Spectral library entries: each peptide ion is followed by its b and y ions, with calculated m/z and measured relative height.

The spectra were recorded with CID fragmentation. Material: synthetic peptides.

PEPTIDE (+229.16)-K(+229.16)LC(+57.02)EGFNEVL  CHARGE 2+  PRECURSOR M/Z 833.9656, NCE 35
523.807 20 b5(2+)
587.428 50 b1
597.341 60 b6(2+)
654.363 200 b7(2+)
700.512 20 b2
718.884 999 b8(2+)
768.418 689 b9(2+)
989.585 20 b4
1193.675 20 b6
1307.718 10 b7
1436.761 10 b8

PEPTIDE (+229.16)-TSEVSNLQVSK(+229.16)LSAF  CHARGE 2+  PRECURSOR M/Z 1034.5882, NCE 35
331.218 91 b1
418.250 91 b2
490.803 91 y7(2+)
547.292 363 b3
646.361 227 b4
733.393 136 b5
794.497 182 y5
816.472 863 b11(2+)
847.436 318 b6
869.483 45 y14(2+)
873.014 681 b12(2+)
881.529 454 y6
916.530 999 b13(2+)
952.049 636 b14(2+)
960.520 500 b7
980.598 454 y7
1088.578 363 b8
1108.656 272 y8
1187.647 272 b9
1221.740 136 y9
1274.679 91 b10
1335.783 136 y10
1422.815 318 y11
1521.884 136 y12
1737.958 91 y14

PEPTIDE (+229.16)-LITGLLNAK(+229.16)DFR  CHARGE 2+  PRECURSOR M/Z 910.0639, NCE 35
322.187 589 y2
343.254 230 b1
437.214 30 y3
456.338 220 b2
557.386 130 b3
603.364 10 y8(2+)
614.407 150 b4
631.875 20 y9(2+)
682.398 30 y10(2+)
691.960 70 b9(2+)
727.492 220 b5
738.940 70 y11(2+)
749.474 260 b10(2+)
794.472 50 y4
823.008 100 b11(2+)
840.576 140 b6
865.509 110 y5
954.619 100 b7
979.552 170 y6
1025.656 60 b8
1092.636 200 y7
1205.720 60 y8
1262.742 240 y9
1363.790 390 y10
1382.914 50 b9
1476.874 270 y11
1497.940 999 b10
1645.009 70 b11

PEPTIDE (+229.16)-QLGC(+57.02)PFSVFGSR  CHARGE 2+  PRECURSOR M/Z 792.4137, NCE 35
262.151 10 y2
319.172 40 y3
358.229 939 b1
400.208 10 y7(2+)
448.735 20 y8(2+)
466.241 220 y4
471.313 519 b2
528.334 300 b3
557.261 20 y10(2+)
565.309 110 y5
652.341 160 y6
688.365 949 b4
799.410 30 y7
896.462 839 y8
932.486 210 b6
1019.518 240 b7
1056.493 260 y9
1113.515 999 y10
1118.587 320 b8
1226.599 839 y11
1265.655 170 b9
1322.677 60 b10
1409.708 130 b11

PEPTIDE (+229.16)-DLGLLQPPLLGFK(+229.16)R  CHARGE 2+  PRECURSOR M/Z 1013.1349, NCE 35
345.197 70 b1
458.281 60 b2
515.303 150 b3
578.874 80 y8(2+)
628.387 250 b4
642.903 10 y9(2+)
679.445 10 y3
699.445 20 y10(2+)
736.467 70 y4
741.471 260 b5
755.987 10 y11(2+)
784.498 30 y12(2+)
841.040 509 y13(2+)
849.551 40 y5
869.529 629 b6
926.079 30 b13(2+)
962.635 60 y6
966.582 20 b7
1059.688 80 y7
1156.740 999 y8
1176.719 20 b9
1284.799 130 y9
1289.803 20 b10
1397.883 110 y10
1510.967 20 y11
1567.989 50 y12
1681.073 40 y13
1851.151 20 b13

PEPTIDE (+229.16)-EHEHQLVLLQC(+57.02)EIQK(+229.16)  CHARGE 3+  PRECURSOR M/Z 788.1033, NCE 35
248.639 24 b2(2+)
313.161 36 b3(2+)
359.213 48 b1
376.276 349 y1
381.690 24 b4(2+)
445.720 144 b5(2+)
453.749 24 y5(2+)
496.272 24 b2
502.262 337 b6(2+)
504.334 289 y2
517.779 24 y6(2+)
551.796 578 b7(2+)
574.321 120 y7(2+)
608.338 999 b8(2+)
617.418 193 y3
625.314 60 b3
630.863 60 y8(2+)
664.880 337 b9(2+)
680.397 72 y9(2+)
728.909 325 b10(2+)
736.939 96 y10(2+)
746.461 253 y4
762.373 120 b4
808.924 72 b11(2+)
869.498 24 y12(2+)
873.446 445 b12(2+)
890.432 36 b5
906.492 325 y5
929.988 541 b13(2+)
934.019 24 y13(2+)
994.017 313 b14(2+)
1002.549 108 y14(2+)
1003.516 84 b6
1034.550 289 y6
1102.584 470 b7
1147.634 205 y7
1215.668 60 b8
1260.718 96 y8
1328.752 72 b9
1359.787 12 y9
1456.811 24 b10

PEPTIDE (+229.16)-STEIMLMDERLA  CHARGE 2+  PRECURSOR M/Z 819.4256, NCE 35
317.202 30 b1
359.240 140 y3
418.250 40 b2
488.283 999 y4
489.741 509 y8(2+)
547.292 210 b3
603.310 50 y5
660.377 180 b4
661.328 280 y11(2+)
718.360 100 b10(2+)
734.350 40 y6
791.417 500 b5
847.434 60 y7
904.501 150 b6
978.475 60 y8
1035.542 60 b7
1091.559 60 y9
1150.569 480 b8
1220.601 10 y10
1279.611 50 b9
1321.649 20 y11

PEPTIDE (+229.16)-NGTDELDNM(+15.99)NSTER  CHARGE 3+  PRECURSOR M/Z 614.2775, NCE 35
175.119 54 y1
246.624 18 y4(2+)
303.646 18 y5(2+)
304.162 127 y2
344.213 54 b1
377.163 91 y6(2+)
401.235 109 b2
405.209 254 y3
434.185 381 y7(2+)
491.698 291 y8(2+)
492.241 527 y4
502.282 236 b3
548.240 327 y9(2+)
606.284 545 y5
617.309 109 b4
670.275 36 y11(2+)
720.799 54 y12(2+)
746.352 999 b5
749.310 54 y13(2+)
753.320 218 y6
859.436 454 b6
867.362 272 y7
974.463 218 b7
982.389 272 y8
1088.506 54 b8

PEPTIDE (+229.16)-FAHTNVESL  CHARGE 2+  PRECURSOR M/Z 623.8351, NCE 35
343.695 30 b4(2+)
348.177 10 y3
377.239 30 b1
400.716 270 b5(2+)
448.276 30 b2
450.250 420 b6(2+)
514.772 999 b7(2+)
558.288 470 b8(2+)
585.335 100 b3
662.336 10 y6
686.382 50 b4
799.394 10 y7
800.425 60 b5
899.494 90 b6
1028.536 20 b7

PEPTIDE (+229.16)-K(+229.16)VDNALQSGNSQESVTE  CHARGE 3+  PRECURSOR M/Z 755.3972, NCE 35
249.108 60 y2
435.209 10 y4
458.287 10 b4(2+)
493.805 20 b5(2+)
550.347 70 b6(2+)
564.251 20 y5
614.377 110 b7(2+)
657.893 50 b8(2+)
686.497 20 b2
692.310 30 y6
743.425 60 b10(2+)
779.342 20 y7
786.941 50 b11(2+)
850.970 90 b12(2+)
915.566 160 b4
950.406 60 y9
959.008 80 b14(2+)
1008.542 999 b15(2+)
1037.438 30 y10
1059.066 50 b16(2+)
1165.497 10 y11

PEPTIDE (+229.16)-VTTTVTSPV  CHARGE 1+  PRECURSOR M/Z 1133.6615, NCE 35
329.239 20 b1
430.286 30 b2
531.334 70 b3
632.382 210 b4
731.450 450 b5
832.498 490 b6
919.530 999 b7
1016.583 90 b8

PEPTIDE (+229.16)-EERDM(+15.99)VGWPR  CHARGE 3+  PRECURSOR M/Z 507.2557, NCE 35
175.119 250 y1
359.213 500 b1
380.195 749 b4(2+)
453.713 250 b5(2+)
458.251 250 y3
488.255 749 b2
515.273 500 y4
581.277 500 y9(2+)
614.341 500 y5
624.798 999 b8(2+)
673.324 749 b9(2+)